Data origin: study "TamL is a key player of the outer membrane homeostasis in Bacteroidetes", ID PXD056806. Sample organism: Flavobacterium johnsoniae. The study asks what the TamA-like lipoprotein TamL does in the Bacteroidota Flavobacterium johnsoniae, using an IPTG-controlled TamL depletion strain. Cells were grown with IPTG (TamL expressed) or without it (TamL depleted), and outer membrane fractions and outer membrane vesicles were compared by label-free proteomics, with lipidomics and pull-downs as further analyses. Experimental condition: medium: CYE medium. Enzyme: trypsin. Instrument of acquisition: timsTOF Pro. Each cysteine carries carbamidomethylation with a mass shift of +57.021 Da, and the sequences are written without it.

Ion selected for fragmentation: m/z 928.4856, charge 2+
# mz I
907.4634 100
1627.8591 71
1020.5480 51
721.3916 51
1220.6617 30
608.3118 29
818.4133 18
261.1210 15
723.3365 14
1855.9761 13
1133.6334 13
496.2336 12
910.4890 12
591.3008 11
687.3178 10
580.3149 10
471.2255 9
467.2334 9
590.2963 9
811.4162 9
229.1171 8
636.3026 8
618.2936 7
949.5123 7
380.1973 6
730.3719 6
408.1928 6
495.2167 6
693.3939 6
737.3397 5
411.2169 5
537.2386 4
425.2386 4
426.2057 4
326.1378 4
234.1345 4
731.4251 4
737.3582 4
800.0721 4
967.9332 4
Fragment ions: y8 at 907.4634; y9 +L at 1020.5480; y10 +I at 1133.6334; y11 +S at 1220.6617; y14 +PYF at 1627.8591; b2 +EV at 229.1171; b5 +PYF at 636.3026; b6 +S at 723.3365; b8 +IL at 949.5123; b4-H2O at 471.2255; b5-H2O at 618.2936; b7-H2O at 818.4133; a5 at 608.3118; int. PY at 261.1210; int. PYF at 408.1928; int. PYFSIL at 721.3916
Leading candidate: EVPYFSILPTATQYAR
Est. probability: 0.90
Alternatives: none in contention
Molecular formula: C87H130N20O25
Share of listed intensity explained: 73%
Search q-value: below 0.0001
Precursor neutral mass: 1854.957 Da
Residues the ladder does not order: E1-V2, P3-F5, P9-R16